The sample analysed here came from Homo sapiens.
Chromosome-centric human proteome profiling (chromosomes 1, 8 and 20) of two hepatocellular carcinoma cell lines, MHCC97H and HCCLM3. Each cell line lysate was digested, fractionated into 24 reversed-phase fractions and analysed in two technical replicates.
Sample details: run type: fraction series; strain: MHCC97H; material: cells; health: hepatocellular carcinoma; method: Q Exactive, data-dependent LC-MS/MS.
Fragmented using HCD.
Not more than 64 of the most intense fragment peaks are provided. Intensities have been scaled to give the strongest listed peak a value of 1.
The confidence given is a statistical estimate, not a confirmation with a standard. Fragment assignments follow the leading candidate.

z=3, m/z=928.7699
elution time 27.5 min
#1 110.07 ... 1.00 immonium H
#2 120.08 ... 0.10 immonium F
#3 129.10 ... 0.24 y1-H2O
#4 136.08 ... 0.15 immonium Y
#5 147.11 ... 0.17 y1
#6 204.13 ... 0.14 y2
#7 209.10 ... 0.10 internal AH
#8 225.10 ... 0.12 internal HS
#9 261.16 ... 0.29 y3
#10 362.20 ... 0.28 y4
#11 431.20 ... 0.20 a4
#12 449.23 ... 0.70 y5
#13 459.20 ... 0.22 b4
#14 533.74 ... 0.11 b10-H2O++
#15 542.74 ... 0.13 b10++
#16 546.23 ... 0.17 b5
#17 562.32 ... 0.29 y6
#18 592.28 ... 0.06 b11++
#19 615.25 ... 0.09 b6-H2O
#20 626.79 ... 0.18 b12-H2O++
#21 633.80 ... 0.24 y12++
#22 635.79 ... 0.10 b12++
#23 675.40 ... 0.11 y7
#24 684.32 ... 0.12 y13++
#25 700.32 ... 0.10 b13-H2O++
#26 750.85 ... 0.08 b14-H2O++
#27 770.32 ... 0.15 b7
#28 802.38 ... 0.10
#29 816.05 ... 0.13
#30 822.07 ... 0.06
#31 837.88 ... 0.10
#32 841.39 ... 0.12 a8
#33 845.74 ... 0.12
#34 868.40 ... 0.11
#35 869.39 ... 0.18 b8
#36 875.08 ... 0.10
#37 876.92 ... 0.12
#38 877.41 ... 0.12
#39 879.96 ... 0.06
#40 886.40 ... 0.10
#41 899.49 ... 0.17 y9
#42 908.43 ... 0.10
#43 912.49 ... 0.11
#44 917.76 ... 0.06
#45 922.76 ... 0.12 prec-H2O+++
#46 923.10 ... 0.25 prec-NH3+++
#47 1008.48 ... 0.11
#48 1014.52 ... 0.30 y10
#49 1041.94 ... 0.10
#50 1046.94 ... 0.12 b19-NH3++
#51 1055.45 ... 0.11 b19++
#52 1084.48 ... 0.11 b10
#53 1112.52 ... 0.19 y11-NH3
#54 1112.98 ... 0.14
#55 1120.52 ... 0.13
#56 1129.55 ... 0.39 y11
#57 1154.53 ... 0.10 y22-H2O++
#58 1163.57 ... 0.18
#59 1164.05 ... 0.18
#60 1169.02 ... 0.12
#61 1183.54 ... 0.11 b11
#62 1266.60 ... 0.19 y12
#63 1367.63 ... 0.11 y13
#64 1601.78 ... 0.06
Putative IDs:
1) YSAHSSHVTNVSFTHN(+0.98)DSHLISTGGK | 99%
PTMs: deamidation on N16; Elemental formula: C119H178N36O42; Monoisotopic mass: 2783.2899 Da; Matched intensity: 77%; From protein: Echinoderm microtubule-associated protein-like 4 (EML4, Q9HC35); Protein positions: 830-855; Protein's organism: Homo sapiens; Order not fixed by the main ion series: Y1-H4, S6-H7, T9-N10, S18-H19